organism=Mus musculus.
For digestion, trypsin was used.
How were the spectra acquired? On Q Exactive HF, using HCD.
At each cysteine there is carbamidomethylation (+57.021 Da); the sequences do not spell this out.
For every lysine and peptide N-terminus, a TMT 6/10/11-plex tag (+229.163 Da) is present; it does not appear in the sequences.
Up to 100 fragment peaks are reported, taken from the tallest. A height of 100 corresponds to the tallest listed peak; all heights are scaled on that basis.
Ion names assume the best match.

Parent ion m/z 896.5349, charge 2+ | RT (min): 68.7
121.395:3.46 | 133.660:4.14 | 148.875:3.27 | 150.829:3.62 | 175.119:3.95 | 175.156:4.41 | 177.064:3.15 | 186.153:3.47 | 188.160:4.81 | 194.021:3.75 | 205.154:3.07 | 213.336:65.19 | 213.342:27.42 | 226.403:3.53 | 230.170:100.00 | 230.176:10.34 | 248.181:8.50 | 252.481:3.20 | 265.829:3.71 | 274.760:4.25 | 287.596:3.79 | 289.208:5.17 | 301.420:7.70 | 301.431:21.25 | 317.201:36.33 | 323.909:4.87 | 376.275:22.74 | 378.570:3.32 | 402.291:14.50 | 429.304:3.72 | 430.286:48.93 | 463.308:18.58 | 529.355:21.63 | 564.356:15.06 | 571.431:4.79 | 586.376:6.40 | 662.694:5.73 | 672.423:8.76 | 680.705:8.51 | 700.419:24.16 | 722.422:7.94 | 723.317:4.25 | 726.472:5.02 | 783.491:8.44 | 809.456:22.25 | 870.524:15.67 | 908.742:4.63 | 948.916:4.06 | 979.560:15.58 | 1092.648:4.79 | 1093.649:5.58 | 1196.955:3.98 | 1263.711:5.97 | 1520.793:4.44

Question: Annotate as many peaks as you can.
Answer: cleaved tag at 230.170, b2 at 430.286, b1 at 317.201, b5 at 700.419, y1 at 376.275, y6 at 809.456, b3 at 529.355, y2 at 463.308, b7 at 870.524, y8 at 979.560, y3 at 564.356, a2 at 402.291, a5 at 672.423, y5 at 722.422, b4 at 586.376, y11 at 1263.711, y9 isotope at 1093.649, a1 at 289.208, y9 at 1092.648

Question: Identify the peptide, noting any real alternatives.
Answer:
  SLVGNLGISGTTSK (almost certain, 99%)

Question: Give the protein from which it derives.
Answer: Clathrin coat assembly protein AP180 (Snap91, Q61548), residues 761 to 774.

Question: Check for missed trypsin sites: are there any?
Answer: Missed cleavages: none.

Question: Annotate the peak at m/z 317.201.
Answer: The ion observed at m/z 317.201 is b1. It represents the first residue (S), charge 1+.

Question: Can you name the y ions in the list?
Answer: y1, y2, y3, y5, y6, y8, y9 and y11.